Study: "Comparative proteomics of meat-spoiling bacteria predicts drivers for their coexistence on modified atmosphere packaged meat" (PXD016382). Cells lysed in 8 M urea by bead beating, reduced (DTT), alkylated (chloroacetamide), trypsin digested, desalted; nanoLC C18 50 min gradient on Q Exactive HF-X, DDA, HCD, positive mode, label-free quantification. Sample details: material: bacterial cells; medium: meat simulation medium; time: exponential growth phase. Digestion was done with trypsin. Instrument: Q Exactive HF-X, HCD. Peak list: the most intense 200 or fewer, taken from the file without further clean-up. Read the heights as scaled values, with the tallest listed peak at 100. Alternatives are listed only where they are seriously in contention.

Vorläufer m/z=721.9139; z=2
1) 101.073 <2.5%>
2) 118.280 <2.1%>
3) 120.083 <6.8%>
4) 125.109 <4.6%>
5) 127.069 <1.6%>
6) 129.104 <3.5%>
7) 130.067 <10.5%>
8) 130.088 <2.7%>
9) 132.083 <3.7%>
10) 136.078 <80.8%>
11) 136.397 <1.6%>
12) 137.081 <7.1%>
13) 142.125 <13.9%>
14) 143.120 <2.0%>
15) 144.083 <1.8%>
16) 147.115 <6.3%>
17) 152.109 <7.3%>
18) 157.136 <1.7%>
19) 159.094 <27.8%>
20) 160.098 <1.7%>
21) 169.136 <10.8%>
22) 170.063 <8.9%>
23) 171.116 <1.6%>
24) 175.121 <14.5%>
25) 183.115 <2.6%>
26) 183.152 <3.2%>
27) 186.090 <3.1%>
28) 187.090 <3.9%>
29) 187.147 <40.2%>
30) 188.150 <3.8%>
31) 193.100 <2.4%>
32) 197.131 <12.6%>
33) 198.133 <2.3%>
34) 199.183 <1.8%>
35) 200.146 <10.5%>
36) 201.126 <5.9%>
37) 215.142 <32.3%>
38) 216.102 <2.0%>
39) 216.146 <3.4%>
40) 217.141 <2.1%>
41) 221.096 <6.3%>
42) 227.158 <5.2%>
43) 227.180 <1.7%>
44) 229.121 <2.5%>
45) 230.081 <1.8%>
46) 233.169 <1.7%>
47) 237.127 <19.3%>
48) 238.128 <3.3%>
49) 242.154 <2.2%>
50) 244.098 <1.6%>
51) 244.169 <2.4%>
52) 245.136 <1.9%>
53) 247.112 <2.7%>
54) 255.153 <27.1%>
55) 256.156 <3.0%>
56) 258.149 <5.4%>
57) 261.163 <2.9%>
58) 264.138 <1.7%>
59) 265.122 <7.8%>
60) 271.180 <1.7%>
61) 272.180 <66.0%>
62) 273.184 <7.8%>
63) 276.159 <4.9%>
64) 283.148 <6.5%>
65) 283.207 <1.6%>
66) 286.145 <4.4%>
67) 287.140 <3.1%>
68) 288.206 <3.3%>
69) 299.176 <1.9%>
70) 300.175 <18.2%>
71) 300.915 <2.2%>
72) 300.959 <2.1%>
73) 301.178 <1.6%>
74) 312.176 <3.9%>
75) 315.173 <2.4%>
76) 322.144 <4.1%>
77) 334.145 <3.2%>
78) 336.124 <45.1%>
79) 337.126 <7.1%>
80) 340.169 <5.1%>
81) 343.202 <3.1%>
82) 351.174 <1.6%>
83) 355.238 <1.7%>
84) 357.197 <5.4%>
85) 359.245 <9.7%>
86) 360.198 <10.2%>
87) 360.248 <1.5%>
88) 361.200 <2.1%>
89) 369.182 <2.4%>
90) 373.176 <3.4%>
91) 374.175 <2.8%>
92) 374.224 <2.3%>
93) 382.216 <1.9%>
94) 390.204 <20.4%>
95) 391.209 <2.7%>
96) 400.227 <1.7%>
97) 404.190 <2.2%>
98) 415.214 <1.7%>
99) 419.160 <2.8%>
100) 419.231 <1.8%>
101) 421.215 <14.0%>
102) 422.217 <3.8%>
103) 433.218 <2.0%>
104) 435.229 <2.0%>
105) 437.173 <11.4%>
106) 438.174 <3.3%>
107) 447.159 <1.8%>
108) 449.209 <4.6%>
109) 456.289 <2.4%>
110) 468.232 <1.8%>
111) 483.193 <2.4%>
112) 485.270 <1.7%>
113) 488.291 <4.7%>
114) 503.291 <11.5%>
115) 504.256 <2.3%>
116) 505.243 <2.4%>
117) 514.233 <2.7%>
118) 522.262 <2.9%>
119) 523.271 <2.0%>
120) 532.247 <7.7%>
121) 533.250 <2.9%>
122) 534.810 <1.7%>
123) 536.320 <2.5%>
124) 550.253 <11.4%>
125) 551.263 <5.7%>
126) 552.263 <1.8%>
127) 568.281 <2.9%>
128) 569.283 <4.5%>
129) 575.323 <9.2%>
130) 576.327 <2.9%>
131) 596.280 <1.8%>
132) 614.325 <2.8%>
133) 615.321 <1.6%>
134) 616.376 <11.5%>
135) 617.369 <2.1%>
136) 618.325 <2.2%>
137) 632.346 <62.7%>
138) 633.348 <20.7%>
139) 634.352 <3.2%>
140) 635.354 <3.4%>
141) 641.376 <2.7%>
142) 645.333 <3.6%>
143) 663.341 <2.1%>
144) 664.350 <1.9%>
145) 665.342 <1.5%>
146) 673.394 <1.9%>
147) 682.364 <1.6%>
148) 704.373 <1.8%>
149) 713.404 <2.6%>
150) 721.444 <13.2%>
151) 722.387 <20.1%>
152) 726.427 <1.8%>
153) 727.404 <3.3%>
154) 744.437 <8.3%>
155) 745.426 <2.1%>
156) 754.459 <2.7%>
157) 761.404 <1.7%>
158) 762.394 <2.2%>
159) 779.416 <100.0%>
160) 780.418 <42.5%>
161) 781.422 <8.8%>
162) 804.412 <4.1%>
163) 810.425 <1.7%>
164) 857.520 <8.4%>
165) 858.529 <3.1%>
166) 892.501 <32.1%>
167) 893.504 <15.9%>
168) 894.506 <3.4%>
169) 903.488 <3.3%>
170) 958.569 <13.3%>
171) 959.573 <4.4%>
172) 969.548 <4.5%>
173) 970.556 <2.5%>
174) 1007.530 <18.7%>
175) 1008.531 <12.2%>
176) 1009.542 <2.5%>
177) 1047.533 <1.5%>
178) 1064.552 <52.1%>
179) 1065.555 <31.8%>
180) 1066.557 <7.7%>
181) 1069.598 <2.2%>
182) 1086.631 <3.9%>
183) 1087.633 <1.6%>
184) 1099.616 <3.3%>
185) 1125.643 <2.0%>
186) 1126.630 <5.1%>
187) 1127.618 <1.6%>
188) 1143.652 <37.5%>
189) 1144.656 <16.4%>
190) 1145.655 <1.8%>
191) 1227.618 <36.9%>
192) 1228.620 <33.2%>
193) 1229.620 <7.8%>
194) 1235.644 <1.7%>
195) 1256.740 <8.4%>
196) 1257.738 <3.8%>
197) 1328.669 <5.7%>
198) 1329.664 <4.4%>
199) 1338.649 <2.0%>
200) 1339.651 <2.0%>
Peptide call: WLGQTLQLINEK (confident, 99%)
Molecular formula: C66H107N17O19
Monoisotopic mass: 1441.7929 Da
Precursor mass error: +14.1 ppm
Cleavages seen: 11 of 11
Neutral mass: 1441.813 Da
Fragment matches:
272.180 → a_2
1143.652 → y_10
159.094 → immonium W
390.204 → y_3
300.175 → b_2
1144.656 → y_10 13C
958.569 → y_8
503.291 → y_4
616.376 → y_5
857.520 → y_7
1256.740 → y_11
744.437 → y_6
273.184 → a_2 13C
147.115 → y_1
258.149 → y_2-H2O
357.197 → b_3
1126.630 → y_10-NH3
276.159 → y_2
569.283 → b_5-NH3
959.573 → y_8 13C
1086.631 → y_9
1257.738 → y_11 13C
129.104 → y_1-H2O
373.176 → y_3-NH3
727.404 → y_6-NH3
287.140 → internal-GQT
343.202 → internal-QTL
858.529 → y_7 13C
130.088 → y_1-NH3
391.209 → y_3 13C
713.404 → parent-NH3²⁺
101.073 → immonium Q
456.289 → internal-TLQL
1069.598 → y_9-NH3
1125.643 → y_10-H2O
299.176 → internal-LGQ
726.427 → y_6-H2O
468.232 → b_4-NH3
1145.655 → y_10 13C2
160.098 → immonium W 13C
810.425 → b_7-NH3
355.238 → internal-LQL
534.810 → y_9-H2O²⁺
400.227 → internal-LGQT
301.178 → b_2 13C
682.364 → b_6-NH3
1087.633 → y_9 13C
Likely interfering peptide: LTYGDIFGSEALR, charge 2, m/z 721.38; its peaks: y_1 175.121, b_2 215.142, y_2 288.206, y_3 359.245, b_4 435.229, y_4 488.291, y_5 575.323, y_6 632.346, b_6 663.341, y_7 779.416, y_8 892.501, y_9 1007.530, y_10 1064.552, y_11 1227.618, y_12 1328.669